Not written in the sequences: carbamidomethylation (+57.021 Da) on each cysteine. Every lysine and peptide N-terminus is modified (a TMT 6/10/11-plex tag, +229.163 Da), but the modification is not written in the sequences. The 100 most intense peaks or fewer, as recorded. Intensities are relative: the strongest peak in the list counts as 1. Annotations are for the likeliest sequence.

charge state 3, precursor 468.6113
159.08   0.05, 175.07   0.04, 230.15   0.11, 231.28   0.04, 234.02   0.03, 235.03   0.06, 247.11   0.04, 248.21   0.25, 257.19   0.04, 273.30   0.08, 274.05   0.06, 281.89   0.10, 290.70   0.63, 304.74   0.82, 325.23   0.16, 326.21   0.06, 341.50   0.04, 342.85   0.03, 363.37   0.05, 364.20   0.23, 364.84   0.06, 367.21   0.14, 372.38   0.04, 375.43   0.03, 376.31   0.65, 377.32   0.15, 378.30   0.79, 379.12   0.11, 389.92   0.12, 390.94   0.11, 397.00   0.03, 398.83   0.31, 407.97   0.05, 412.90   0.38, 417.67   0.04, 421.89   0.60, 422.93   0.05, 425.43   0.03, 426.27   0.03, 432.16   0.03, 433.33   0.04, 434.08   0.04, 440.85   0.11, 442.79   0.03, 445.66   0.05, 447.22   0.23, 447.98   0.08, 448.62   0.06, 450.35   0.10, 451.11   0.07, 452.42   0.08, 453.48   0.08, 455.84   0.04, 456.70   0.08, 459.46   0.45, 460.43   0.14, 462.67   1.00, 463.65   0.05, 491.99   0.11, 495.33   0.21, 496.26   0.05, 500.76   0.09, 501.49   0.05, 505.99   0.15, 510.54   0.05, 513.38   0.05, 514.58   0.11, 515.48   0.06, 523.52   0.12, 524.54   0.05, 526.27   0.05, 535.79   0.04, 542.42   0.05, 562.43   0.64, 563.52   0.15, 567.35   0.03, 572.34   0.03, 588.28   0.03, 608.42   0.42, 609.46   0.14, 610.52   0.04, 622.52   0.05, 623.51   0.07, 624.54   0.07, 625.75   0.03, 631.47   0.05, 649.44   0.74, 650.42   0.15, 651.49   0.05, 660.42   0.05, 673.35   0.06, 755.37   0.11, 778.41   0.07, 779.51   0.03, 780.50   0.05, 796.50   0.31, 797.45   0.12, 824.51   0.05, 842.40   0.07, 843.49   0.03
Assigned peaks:
mz,ion
376.31,y1 +K
562.43,y2 +W
281.89,y2^2
649.44,y3 +S
325.23,y3^2
796.50,y4 +F
398.83,y4^2
367.21,b1 +H
495.33,b2 +Q
248.21,b2^2
608.42,b3 +I
304.74,b3^2
755.37,b4 +F
378.30,b4^2
421.89,b5^2 +S
389.92,y4-18^2
412.90,b5-18^2
505.99,b6-18^2
462.67,prec-18^3
159.08,immonium W
377.32,y1 M+1
496.26,b2 M+1
563.52,y2 M+1
609.46,b3 M+1
650.42,y3 M+1
797.45,y4 M+1
Best hit: HQIFSWK, 0.99
Modified residues: only the fixed ones
Molecular formula: C62[13C]8H104N14[15N]2O14
Mass error: -0.4 ppm
From protein: Probable ATP-dependent RNA helicase DDX60 (DDX60, Q8IY21)
Protein's organism: Homo sapiens

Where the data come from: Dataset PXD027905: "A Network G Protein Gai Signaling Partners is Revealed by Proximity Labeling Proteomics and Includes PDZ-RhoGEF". Organism(s): Homo sapiens. The enzyme used for digestion was trypsin. MS2 spectra: CID, acquired on Orbitrap Fusion. The fragment scans are low resolution (about ±0.5 m/z).